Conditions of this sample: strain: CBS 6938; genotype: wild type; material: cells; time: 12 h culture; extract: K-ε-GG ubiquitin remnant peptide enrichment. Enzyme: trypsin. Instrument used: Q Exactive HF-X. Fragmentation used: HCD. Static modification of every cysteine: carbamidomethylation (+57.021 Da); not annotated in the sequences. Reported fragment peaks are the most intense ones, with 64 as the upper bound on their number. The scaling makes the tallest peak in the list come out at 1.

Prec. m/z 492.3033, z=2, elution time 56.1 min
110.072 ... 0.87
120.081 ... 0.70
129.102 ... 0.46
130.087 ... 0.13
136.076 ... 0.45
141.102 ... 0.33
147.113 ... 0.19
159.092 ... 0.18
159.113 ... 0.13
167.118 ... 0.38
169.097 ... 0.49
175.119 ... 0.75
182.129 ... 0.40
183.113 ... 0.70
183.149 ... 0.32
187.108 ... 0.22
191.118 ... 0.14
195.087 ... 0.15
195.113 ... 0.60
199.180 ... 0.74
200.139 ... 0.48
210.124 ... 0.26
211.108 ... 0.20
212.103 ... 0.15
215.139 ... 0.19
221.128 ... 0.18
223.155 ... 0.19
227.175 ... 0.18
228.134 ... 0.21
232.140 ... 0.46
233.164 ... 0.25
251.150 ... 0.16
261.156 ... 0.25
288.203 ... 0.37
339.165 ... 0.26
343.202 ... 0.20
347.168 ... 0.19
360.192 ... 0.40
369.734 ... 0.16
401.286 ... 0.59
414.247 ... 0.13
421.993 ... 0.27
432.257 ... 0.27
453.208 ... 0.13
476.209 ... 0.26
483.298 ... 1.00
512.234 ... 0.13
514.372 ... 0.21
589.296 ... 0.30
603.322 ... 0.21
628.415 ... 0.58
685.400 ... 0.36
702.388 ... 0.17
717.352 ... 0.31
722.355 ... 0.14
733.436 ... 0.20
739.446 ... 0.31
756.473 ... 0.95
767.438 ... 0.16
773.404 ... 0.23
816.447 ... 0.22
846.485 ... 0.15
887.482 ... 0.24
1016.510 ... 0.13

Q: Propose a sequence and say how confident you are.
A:
1) QVQNILLR | 99%

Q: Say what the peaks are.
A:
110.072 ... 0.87 [?]
120.081 ... 0.70 [?]
129.102 ... 0.46 [?]
130.087 ... 0.13 [?]
136.076 ... 0.45 [?]
141.102 ... 0.33 [?]
147.113 ... 0.19 [?]
159.092 ... 0.18 [?]
159.113 ... 0.13 [?]
167.118 ... 0.38 [?]
169.097 ... 0.49 [?]
175.119 ... 0.75 [y1]
182.129 ... 0.40 [?]
183.113 ... 0.70 [?]
183.149 ... 0.32 [?]
187.108 ... 0.22 [?]
191.118 ... 0.14 [?]
195.087 ... 0.15 [?]
195.113 ... 0.60 [?]
199.180 ... 0.74 [?]
200.139 ... 0.48 [a2]
210.124 ... 0.26 [b2-H2O]
211.108 ... 0.20 [b2-NH3]
212.103 ... 0.15 [?]
215.139 ... 0.19 [?]
221.128 ... 0.18 [?]
223.155 ... 0.19 [?]
227.175 ... 0.18 [?]
228.134 ... 0.21 [b2]
232.140 ... 0.46 [?]
233.164 ... 0.25 [?]
251.150 ... 0.16 [?]
261.156 ... 0.25 [?]
288.203 ... 0.37 [y2]
339.165 ... 0.26 [b3-NH3]
343.202 ... 0.20 [?]
347.168 ... 0.19 [?]
360.192 ... 0.40 [?]
369.734 ... 0.16 [?]
401.286 ... 0.59 [y3]
414.247 ... 0.13 [?]
421.993 ... 0.27 [?]
432.257 ... 0.27 [?]
453.208 ... 0.13 [b4-NH3]
476.209 ... 0.26 [?]
483.298 ... 1.00 [precursor-H2O++]
512.234 ... 0.13 [?]
514.372 ... 0.21 [y4]
589.296 ... 0.30 [?]
603.322 ... 0.21 [?]
628.415 ... 0.58 [y5]
685.400 ... 0.36 [?]
702.388 ... 0.17 [?]
717.352 ... 0.31 [?]
722.355 ... 0.14 [?]
733.436 ... 0.20 [?]
739.446 ... 0.31 [y6-NH3]
756.473 ... 0.95 [y6]
767.438 ... 0.16 [?]
773.404 ... 0.23 [?]
816.447 ... 0.22 [?]
846.485 ... 0.15 [?]
887.482 ... 0.24 [?]
1016.510 ... 0.13 [?]

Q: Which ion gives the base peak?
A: The annotation at m/z 483.298 is precursor-H2O++, which stands for the whole peptide after loss of water.

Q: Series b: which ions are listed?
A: b2.

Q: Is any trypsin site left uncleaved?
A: Count: 0.

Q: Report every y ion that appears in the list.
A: y1, y2, y3, y4, y5 and y6.